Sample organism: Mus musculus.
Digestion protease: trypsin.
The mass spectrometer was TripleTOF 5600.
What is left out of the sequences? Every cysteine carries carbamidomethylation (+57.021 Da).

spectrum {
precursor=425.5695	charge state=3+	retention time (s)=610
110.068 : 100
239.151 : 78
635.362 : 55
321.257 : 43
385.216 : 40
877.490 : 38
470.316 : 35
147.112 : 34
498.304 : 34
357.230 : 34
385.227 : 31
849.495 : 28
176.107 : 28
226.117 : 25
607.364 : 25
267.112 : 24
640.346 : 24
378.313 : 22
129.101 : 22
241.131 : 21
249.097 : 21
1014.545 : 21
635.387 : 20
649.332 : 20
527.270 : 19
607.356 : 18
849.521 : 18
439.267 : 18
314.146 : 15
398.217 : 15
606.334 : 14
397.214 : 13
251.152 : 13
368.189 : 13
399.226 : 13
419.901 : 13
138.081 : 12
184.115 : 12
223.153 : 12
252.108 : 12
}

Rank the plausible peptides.
VREIHLEHNK
Conf.: almost certain

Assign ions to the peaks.
Imm-H (110.068), y1-H2O (129.101), y1 (147.112), internal-IH-CO (223.153), b2-NH3 (239.151), internal-IH (251.152), internal-HN (252.108), a3 (357.230), b3-NH3 (368.189), b3 (385.216), y3 (398.217), parent-NH3+++ (419.901), b4 (498.304), a5 (607.364), b5 (635.362), y5 (640.346), a7 (849.495), b7 (877.490), b8 (1014.545)

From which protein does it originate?
Asporin (Aspn, Q99MQ4), residues 284 to 293.